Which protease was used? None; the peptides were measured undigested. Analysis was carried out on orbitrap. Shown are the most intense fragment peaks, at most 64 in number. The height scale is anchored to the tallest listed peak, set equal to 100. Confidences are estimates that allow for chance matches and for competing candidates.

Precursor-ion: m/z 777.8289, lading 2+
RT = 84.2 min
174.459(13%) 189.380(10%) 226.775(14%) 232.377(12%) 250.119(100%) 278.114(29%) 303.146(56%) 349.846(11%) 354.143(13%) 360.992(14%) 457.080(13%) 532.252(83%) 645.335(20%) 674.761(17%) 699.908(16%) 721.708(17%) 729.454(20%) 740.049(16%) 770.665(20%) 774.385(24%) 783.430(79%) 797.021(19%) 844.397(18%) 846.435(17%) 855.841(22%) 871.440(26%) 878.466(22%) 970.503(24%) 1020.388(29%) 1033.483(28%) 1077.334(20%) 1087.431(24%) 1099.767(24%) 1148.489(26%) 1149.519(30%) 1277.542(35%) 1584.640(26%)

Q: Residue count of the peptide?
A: The peptide is 12 residues long.

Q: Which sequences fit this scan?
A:
  NYEDMQEITQHF (very strong)

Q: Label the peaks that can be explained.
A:
| m/z | ion |
|---|---|
| 303.146 | y2 |
| 532.252 | y4 |
| 645.335 | y5 |
| 774.385 | y6 |
| 1033.483 | y8 |
| 1148.489 | y9 |
| 1277.542 | y10 |
| 278.114 | b2 |
| 250.119 | a2 |

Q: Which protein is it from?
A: Protein NDRG1 (NDRG1, Q92597), residues 78 to 89.